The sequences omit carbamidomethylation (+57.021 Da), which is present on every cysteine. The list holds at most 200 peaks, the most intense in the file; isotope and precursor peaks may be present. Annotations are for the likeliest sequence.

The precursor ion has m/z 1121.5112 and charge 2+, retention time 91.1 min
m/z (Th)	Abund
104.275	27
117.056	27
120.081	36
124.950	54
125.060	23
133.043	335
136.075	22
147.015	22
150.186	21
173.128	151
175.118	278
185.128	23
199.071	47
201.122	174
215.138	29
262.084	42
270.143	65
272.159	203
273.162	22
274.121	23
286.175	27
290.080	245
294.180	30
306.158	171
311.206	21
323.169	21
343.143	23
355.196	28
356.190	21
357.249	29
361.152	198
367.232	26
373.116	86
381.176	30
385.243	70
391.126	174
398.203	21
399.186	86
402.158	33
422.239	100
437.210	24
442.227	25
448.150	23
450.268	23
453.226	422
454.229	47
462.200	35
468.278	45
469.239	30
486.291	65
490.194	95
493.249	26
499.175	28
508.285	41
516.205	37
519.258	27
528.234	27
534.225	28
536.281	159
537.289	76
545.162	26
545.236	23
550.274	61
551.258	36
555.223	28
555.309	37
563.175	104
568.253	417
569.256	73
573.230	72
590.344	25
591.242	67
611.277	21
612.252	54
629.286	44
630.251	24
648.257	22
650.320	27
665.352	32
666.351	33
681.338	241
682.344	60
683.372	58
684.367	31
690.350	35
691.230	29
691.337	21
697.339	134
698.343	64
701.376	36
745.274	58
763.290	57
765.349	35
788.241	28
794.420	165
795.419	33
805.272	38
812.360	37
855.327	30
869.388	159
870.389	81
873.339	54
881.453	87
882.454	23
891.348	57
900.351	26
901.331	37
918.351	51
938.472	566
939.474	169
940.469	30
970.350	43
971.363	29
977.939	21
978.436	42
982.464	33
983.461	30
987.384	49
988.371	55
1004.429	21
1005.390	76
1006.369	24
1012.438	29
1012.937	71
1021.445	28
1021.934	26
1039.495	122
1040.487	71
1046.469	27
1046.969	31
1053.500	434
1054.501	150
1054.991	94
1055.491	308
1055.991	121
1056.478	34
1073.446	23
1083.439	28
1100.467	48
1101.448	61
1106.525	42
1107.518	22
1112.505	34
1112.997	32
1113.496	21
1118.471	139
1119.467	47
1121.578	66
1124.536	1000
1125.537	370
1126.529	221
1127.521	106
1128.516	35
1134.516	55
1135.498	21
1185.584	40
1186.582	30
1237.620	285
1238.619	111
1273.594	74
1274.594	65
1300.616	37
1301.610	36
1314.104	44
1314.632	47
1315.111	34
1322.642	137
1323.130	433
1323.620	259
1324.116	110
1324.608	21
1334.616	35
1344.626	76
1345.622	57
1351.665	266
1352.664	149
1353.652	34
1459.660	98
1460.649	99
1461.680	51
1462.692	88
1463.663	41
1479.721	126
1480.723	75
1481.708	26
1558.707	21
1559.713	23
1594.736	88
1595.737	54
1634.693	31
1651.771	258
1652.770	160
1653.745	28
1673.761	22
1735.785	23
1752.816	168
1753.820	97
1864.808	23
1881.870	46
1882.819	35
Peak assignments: 175.118: y1 +R; 306.158: y2 +M; 453.226: y3 +F; 568.253: y4 +D; 681.338: y5 +L; 794.420: y6 +L; 881.453: y7 +S; 938.472: y8 +G; 1053.500: y9 +D; 1124.536: y10 +A; 1237.620: y11 +I; 1351.665: y12 +N; 1479.721: y13 +Q; 1594.736: y14 +D; 1651.771: y15 +G; 1752.816: y16 +T; 1881.870: y17 +E; 1021.445: y18++ +C; 201.122: b2 +SL; 361.152: b3 +C; 490.194: b4 +E; 591.242: b5 +T; 648.257: b6 +G; 763.290: b7 +D; 891.348: b8 +Q; 1005.390: b9 +N; 1118.471: b10 +I; 1106.525: y10-H2O; 1462.692: y13-NH3; 1735.785: y16-NH3; 1012.438: y18-H2O++; 1012.937: y18-NH3++; 343.143: b3-H2O; 573.230: b5-H2O; 630.251: b6-H2O; 745.274: b7-H2O; 873.339: b8-H2O; 987.384: b9-H2O; 988.371: b9-NH3; 1100.467: b10-H2O; 1101.448: b10-NH3; 173.128: a2; 462.200: a4; 1112.505: parent-H2O++; 185.128: int(IA); 262.084: int(CE-CO); 274.121: int(LC); 290.080: int(CE); 356.190: int(QNI); 373.116: int(CET-H2O); 391.126: int(CET); 402.158: int(TGDQ); 448.150: int(CETG); 120.081: imm. F; 133.043: imm. C(cam); 454.229: y3 13C; 569.256: y4 13C; 682.344: y5 13C; 795.419: y6 13C; 882.454: y7 13C; 939.474: y8 13C; 940.469: y8 13C2; 1054.501: y9 13C; 1112.997: parent-H2O++ 13C; 1113.496: parent-H2O++ 13C2; 1119.467: b10 13C; 1125.537: y10 13C; 1238.619: y11 13C; 1352.664: y12 13C; 1480.723: y13 13C; 1595.737: y14 13C; 1652.770: y15 13C; 1753.820: y16 13C
Assignment: SLCETGDQNIADGSLLDFMR
Confidence: 0.99
PTMs: only the fixed ones | Chemical formula: C92H148N26O35S2 | Monoisotopic mass: 2241.0042 Da | Error: +1.6 ppm | Matched intensity: 58% | Bonds covered: 18 of 19 | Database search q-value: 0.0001 | From protein: phosphoenolpyruvate carboxylase (AXG93_2442s1010, A0A176VE82) | Position in protein: 686-705 | Measured neutral mass: 2241.008 Da

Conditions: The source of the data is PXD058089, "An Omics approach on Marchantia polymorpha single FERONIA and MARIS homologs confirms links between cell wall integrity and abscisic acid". This sample is of Marchantia polymorpha origin. The sample: run type: fraction series; material: thallus with rhizoids; pooled conditions: Tak-1, Tak-2, Mpfer-1, Mpmri-1; extract: strong cation exchange fractionation; fraction: SCX fraction 7. For digestion, trypsin was used. The fragmentation method was HCD, and the measurements were made on Q Exactive Plus.